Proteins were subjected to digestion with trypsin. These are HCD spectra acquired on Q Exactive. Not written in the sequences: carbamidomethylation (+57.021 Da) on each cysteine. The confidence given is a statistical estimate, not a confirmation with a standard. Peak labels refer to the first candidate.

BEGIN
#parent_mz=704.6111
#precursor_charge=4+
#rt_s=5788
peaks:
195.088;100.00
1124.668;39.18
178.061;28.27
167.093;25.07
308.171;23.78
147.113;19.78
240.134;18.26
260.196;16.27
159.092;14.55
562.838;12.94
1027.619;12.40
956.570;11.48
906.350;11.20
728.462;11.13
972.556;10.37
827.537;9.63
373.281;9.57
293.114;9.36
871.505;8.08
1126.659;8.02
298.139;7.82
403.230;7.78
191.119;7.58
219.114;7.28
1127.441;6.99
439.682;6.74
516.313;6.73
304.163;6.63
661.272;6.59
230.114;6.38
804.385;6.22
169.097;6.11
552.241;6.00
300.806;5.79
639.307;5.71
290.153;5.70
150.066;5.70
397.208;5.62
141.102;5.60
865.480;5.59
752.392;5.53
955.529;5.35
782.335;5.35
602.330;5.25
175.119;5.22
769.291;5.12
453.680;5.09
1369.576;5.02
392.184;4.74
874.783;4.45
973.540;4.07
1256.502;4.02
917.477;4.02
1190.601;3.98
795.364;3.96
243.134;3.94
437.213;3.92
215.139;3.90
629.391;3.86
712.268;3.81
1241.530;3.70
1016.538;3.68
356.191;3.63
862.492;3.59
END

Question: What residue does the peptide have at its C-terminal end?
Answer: Lysine [K].

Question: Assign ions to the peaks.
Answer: 147.113 (y1 +K) | 260.196 (y2 +I) | 373.281 (y3 +L) | 728.462 (y6 +NQI) | 827.537 (y7 +V) | 956.570 (y8 +E) | 1027.619 (y9 +A) | 1124.668 (y10 +P) | 562.838 (y10^2+) | 862.492 (y15^2+) | 955.529 (y16^2+ +W) | 195.088 (b2 +GH) | 308.171 (b3 +I) | 437.213 (b4 +E) | 219.114 (b4^2+) | 552.241 (b5 +D) | 712.268 (b6 +C) | 769.291 (b7 +G) | 906.350 (b8 +H) | 453.680 (b8^2+) | 661.272 (b11^2+ +WTQ) | 782.335 (b13^2+ +IE) | 167.093 (a2) | 141.102 (internal-PA-CO) | 169.097 (internal-PA) | 215.139 (internal-IE-CO) | 230.114 (internal-TQ) | 243.134 (internal-IE) | 298.139 (internal-PAE) | 356.191 (internal-NQI) | 397.208 (internal-PAEV) | 639.307 (internal-PAEVNQ) | 159.092 (Imm-W)

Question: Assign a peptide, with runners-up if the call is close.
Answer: GHIEDCGHWTQIEKPAEVNQILIK
Chance of being right: 0.99